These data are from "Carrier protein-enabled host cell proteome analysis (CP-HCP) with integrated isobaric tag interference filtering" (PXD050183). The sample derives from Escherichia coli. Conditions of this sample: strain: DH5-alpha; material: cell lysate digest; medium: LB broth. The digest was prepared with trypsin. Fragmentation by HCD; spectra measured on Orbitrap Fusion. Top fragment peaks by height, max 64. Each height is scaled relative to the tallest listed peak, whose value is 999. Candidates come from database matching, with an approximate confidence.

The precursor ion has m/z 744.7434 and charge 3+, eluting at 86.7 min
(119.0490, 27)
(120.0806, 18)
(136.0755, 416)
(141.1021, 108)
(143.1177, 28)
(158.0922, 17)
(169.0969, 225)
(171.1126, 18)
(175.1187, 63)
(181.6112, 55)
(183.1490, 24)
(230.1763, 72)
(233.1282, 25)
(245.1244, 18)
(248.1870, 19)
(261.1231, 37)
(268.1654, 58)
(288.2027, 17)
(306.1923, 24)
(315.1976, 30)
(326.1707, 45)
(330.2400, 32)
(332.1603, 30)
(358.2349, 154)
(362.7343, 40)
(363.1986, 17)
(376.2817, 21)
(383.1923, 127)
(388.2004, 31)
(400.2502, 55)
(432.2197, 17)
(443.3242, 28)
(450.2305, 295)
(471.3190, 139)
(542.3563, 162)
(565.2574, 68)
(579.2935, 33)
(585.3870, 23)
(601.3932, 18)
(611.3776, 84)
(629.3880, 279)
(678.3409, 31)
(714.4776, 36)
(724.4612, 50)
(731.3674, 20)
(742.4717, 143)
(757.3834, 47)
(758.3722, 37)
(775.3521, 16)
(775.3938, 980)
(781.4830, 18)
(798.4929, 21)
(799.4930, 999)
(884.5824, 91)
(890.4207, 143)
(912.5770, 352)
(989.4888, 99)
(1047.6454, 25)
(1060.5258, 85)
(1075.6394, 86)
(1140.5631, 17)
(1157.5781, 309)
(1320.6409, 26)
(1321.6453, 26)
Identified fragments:
175.1187,y1
363.1986,y3
450.2305,y4
565.2574,y5
678.3409,y6
775.3938,y7
388.2004,y7^2
890.4207,y8
989.4888,y9
1060.5258,y10
1157.5781,y11
579.2935,y11^2
1320.6409,y12
629.3880,b4
742.4717,b5
799.4930,b6
912.5770,b7
1075.6394,b8
158.0922,y1-NH3
245.1244,y2-NH3
432.2197,y4-H2O
757.3834,y7-H2O
758.3722,y7-NH3
1140.5631,y11-NH3
724.4612,b5-H2O
781.4830,b6-H2O
884.5824,a7
1047.6454,a8
141.1021,int(PA-CO)
143.1177,int(LG-CO)
169.0969,int(PA)
171.1126,int(LG)
233.1282,int(YP-CO)
261.1231,int(YP)
268.1654,int(PAV)
326.1707,int(DPL)
332.1603,int(YPA)
383.1923,int(PAVD)
136.0755,Imm-Y
1321.6453,y12 13C
Suggested sequence: [TMT6plex]-QIASLGIYPAVDPLDSTSR (firm, 99%)
Modifications: a TMT 6/10/11-plex tag on the N-terminus
Calculated mass: 2231.2001 Da
Precursor error: +3.7 ppm
Explained intensity: 83%
Backbone bonds with an ion: 14 of 18
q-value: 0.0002
Protein match: ATP synthase subunit beta (atpD, P0ABB6)
Protein positions: 325-343
Species: Escherichia coli
Observed mass: 2231.208 Da
Order not fixed by the main ion series: Q1-S4, T17-S18